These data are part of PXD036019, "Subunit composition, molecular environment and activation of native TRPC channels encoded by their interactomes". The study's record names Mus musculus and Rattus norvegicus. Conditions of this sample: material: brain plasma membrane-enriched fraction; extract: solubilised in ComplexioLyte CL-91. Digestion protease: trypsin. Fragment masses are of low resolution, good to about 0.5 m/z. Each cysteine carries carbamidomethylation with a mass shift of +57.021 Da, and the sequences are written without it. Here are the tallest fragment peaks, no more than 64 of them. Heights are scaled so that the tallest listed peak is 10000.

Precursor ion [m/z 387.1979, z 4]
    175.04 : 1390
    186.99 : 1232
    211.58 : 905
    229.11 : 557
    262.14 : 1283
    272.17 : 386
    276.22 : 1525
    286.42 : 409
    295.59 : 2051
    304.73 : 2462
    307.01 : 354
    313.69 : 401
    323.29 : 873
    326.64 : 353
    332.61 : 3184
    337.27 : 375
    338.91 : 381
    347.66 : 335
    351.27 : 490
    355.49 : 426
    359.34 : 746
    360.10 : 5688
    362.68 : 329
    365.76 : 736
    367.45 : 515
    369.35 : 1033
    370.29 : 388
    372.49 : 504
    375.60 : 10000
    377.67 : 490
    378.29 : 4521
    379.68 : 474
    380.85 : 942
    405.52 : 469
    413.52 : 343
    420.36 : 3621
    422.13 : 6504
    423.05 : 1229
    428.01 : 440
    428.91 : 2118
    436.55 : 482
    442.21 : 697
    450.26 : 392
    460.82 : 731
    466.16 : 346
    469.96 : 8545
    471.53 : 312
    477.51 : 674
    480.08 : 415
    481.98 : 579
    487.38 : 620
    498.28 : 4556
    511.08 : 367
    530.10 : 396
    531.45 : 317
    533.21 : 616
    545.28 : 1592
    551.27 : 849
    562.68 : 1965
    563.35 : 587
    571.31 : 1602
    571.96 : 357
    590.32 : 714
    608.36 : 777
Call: AKDLGKPEVGECSR
Match confidence: 99%
PTMs: only the fixed ones; Molecular formula: C63H108N20O23S; Intensity explained: 57%; Bond coverage: 6 of 13; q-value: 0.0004; Protein's organism: Rattus norvegicus; Precursor neutral mass: 1544.762 Da; Order not shown by the fragments: A1-E8
Fragment matches:
- y1, 175.04
- y2, 262.14
- y3, 422.13
- y3++, 211.58
- y4, 551.27
- y4++, 276.22
- y5++, 304.73
- b8++, 420.36
- b9++, 469.96
- b10++, 498.28
- b10+++, 332.61
- b11++, 562.68
- b11+++, 375.60
- b12+++, 428.91
- y4-H2O, 533.21
- y3 13C, 423.05